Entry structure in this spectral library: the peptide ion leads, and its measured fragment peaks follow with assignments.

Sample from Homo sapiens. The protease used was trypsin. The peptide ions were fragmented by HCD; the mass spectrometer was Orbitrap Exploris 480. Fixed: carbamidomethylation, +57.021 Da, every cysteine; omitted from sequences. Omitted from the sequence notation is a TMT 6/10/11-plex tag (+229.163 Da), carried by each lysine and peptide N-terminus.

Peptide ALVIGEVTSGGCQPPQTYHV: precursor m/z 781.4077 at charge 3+
```text
#1 m/z: 1012.632 | relInt: 936 | id: b8
#2 m/z: 952.454 | relInt: 781 | id: y8-NH3
#3 m/z: 911.577 | relInt: 2588 | id: b7
#4 m/z: 887.542 | relInt: 618
#5 m/z: 841.420 | relInt: 6825 | id: y7
#6 m/z: 830.422 | relInt: 662
#7 m/z: 823.413 | relInt: 563 | id: y7-H2O
#8 m/z: 812.508 | relInt: 9999 | id: b6
#9 m/z: 801.410 | relInt: 970
#10 m/z: 784.516 | relInt: 1306 | id: a6
#11 m/z: 744.368 | relInt: 2066 | id: y6
#12 m/z: 742.349 | relInt: 526
#13 m/z: 724.340 | relInt: 1198 | id: internal PPQTYH
#14 m/z: 683.466 | relInt: 3703 | id: b5
#15 m/z: 627.290 | relInt: 514 | id: internal PQTYH
#16 m/z: 626.444 | relInt: 4336 | id: b4
#17 m/z: 587.284 | relInt: 873 | id: internal PPQTY
#18 m/z: 559.287 | relInt: 555
#19 m/z: 519.812 | relInt: 605
#20 m/z: 519.256 | relInt: 892 | id: y4
#21 m/z: 513.360 | relInt: 6201 | id: b3
#22 m/z: 506.815 | relInt: 770
#23 m/z: 424.219 | relInt: 723 | id: internal PPQT
#24 m/z: 421.215 | relInt: 801 | id: y7++
#25 m/z: 418.209 | relInt: 643 | id: y3
#26 m/z: 414.292 | relInt: 2252 | id: b2
#27 m/z: 376.276 | relInt: 1485
#28 m/z: 323.172 | relInt: 708 | id: internal QPP
#29 m/z: 301.208 | relInt: 853 | id: b1
#30 m/z: 289.095 | relInt: 612 | id: internal CQ
#31 m/z: 255.145 | relInt: 1904 | id: y2
#32 m/z: 230.170 | relInt: 2250 | id: intact tag
#33 m/z: 226.119 | relInt: 498 | id: internal QP
#34 m/z: 218.059 | relInt: 546 | id: internal GC
#35 m/z: 187.071 | relInt: 1227 | id: internal GE
#36 m/z: 171.077 | relInt: 634
#37 m/z: 136.076 | relInt: 961 | id: Imm-Y
#38 m/z: 133.043 | relInt: 1380 | id: Imm-C(cam)
#39 m/z: 120.081 | relInt: 1142
#40 m/z: 110.071 | relInt: 3559 | id: Imm-H
```
Estimated probability: 0.99